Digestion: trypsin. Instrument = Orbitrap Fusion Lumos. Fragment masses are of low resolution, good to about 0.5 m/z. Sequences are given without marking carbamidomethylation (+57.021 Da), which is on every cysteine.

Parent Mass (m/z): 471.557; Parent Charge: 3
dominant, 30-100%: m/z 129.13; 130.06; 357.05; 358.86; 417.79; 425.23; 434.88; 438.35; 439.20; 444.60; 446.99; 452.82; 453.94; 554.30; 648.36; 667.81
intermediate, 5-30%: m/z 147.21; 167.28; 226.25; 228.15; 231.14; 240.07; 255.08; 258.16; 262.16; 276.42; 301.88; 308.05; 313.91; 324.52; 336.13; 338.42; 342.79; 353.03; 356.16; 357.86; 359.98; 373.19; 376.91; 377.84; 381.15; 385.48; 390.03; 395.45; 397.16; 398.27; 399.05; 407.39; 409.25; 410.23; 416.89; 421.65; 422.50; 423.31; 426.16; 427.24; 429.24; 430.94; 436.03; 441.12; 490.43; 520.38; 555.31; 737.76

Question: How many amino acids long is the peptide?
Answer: Length: 11 residues.

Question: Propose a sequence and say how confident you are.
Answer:
#1 RAS[Phospho]QELKDEEK 99%

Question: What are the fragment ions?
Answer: 147.21 = y1; 648.36 = y5; 381.15 = y6++; 228.15 = b2; 262.16 = b4++; 258.16 = y2-H2O; 425.23 = b4-H3PO4; 554.30 = b5-H3PO4; 398.27 = b7-H3PO4++; 129.13 = a1 or y1-H2O; 520.38 = y4 or b9-H3PO4++; 439.20 = parent-H3PO4+++; 426.16 = b4-H3PO4 isotope; 555.31 = b5-H3PO4 isotope

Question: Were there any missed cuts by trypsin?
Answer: No cut occurred after R1 and K7, so the count is 2.

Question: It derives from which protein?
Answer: Osmolarity two-component system protein SSK1 (SSK1, Q07084), residues 366 to 376.

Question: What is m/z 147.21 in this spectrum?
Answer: The ion y1 accounts for m/z 147.21: the last residue (K), charge 1+.

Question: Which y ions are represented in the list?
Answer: y1, y5 and y6.